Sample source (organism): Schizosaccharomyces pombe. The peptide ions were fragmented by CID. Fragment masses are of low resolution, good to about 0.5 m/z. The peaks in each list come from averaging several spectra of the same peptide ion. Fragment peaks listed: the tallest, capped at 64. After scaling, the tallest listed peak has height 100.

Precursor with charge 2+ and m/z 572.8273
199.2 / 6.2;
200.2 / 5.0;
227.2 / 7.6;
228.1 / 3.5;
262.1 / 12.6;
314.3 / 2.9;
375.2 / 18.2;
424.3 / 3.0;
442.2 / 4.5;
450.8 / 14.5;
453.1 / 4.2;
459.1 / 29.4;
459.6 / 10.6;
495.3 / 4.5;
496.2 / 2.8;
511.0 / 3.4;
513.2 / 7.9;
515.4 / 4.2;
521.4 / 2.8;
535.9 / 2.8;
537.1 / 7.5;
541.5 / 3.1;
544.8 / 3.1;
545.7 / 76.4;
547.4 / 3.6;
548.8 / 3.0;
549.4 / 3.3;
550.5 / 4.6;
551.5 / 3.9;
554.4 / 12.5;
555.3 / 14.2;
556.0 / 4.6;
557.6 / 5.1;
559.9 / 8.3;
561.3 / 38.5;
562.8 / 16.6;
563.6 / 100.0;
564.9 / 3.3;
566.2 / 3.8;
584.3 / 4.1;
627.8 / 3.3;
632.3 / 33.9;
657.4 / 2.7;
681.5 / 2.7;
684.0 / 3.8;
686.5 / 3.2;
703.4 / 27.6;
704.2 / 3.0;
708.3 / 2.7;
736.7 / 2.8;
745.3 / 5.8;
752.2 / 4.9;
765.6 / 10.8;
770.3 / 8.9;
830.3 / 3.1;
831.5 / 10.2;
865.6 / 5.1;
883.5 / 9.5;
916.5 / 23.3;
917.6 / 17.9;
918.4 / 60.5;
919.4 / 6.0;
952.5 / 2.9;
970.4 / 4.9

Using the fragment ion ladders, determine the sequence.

The precursor at m/z 572.8273, charge 2+, has a neutral mass of 1143.640 Da.

Take water plus a proton (19.018) as the start and read the y series from the C-terminus:
y2 262.1: +243.1 = a mass that would fit D + K/Q, or E + N, or G + W, or R + S
y3 375.2: +113.1 = L/I
y4 561.3: +186.1 = W
y5 632.3: +71.0 = A
y6 703.4: +71.1 = A
y7 831.5: +128.1 = K/Q
y8 918.4: +86.9 = S
Difference between MH+ and the last y ion: 226.2 = a mass that would fit E + P, or L/I + L/I

b ions, from the N-terminus, starting at a proton (1.007):
b2 227.2: +226.2 = a mass that would fit E + P, or L/I + L/I
b3 314.3: +87.1 = S
b4 442.2: +127.9 = K/Q
b5 513.2: +71.0 = A
b6 584.3: +71.1 = A
b7 770.3: +186.0 = W
b8 883.5: +113.2 = L/I
From the final b ion to the whole peptide (MH+ minus water): 243.1 = a mass that would fit D + K/Q, or E + N, or G + W, or R + S

That gives {226.2}S(K/Q)AAWL{243.1}; these steps do not settle the rest. L stands for leucine or isoleucine, which have the same mass.

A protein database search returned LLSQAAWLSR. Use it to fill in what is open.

Gap 226.2 -> LL (226.168)
Gap 243.1 -> SR (243.133)
Calculated mass 1143.640 Da; observed 1143.640 Da.

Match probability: 0.99
Ion assignments:
* 199.2 = a2
* 227.2 = b2
* 262.1 = y2
* 314.3 = b3
* 375.2 = y3
* 424.3 = b4-H2O
* 442.2 = b4
* 450.8 = y8-H2O 2+
* 459.6 = y8 2+
* 495.3 = b5-H2O
* 513.2 = b5
* 561.3 = y4
* 563.6 = precursor-H2O 2+
* 566.2 = b6-H2O
* 584.3 = b6
* 632.3 = y5
* 703.4 = y6
* 770.3 = b7
* 831.5 = y7
* 883.5 = b8
* 918.4 = y8
* 919.4 = y8 M+1
* 952.5 = b9-H2O